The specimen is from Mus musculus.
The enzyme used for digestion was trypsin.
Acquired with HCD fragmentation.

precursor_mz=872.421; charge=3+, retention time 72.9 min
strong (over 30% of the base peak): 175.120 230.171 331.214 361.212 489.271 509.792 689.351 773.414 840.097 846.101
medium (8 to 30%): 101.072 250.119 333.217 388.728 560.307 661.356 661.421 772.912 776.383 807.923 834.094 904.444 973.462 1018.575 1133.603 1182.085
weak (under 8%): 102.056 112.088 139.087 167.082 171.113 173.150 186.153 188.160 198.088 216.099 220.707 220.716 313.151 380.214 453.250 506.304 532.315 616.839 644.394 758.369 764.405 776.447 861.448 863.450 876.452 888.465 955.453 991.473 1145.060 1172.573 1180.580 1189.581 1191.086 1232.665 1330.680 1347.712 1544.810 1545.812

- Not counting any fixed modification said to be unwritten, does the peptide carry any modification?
  Yes. The peptide carries the following: a TMT 6/10/11-plex tag on the N-terminus, phosphorylation on S7 and a TMT 6/10/11-plex tag on K16.

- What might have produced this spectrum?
  [TMT6plex]-MQAESQS[Phospho]PTNVDLEDK[TMT6plex]ER
Confidence: confident

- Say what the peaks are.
  intact tag at 230.171; y6(2+) at 509.792; b4 at 689.351; b2 at 489.271; y3(2+) at 331.214; y1 at 175.120; b1 at 361.212; y11(2+) M+1 at 773.414; b7-H3PO4 at 973.462; b3 at 560.307; b5 at 776.383; y3 at 661.421; y11(2+) at 772.912; y7 at 1133.603; b6 at 904.444; a1 at 333.217; y6 at 1018.575; y4(2+) at 388.728; immonium Q at 101.072; a4 at 661.356; immonium R-NH3 at 112.088; y8 at 1232.665; y4 at 776.447; y11 M+1 at 1545.812; a3 at 532.315; y8(2+) at 616.839; y11 at 1544.810; internal PTN at 313.151; y5(2+) at 453.250; y5-NH3 at 888.465; y11-NH3(2+) at 764.405; internal SQ at 216.099; y4-NH3(2+) at 380.214; internal SQ-H2O at 198.088; y3-NH3 at 644.394; immonium E at 102.056; a6 at 876.452; b5-H2O at 758.369

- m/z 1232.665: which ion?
  Peak m/z 1232.665 -> y8: the last 8 residues (VDLEDKER), charge 1+.

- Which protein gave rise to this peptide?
  182 kDa tankyrase-1-binding protein (Tnks1bp1, P58871), residues 1057 to 1074.

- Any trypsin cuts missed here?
  missed=1; after K16.

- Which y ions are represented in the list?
  y1, y3, y4, y5, y6, y7, y8 and y11.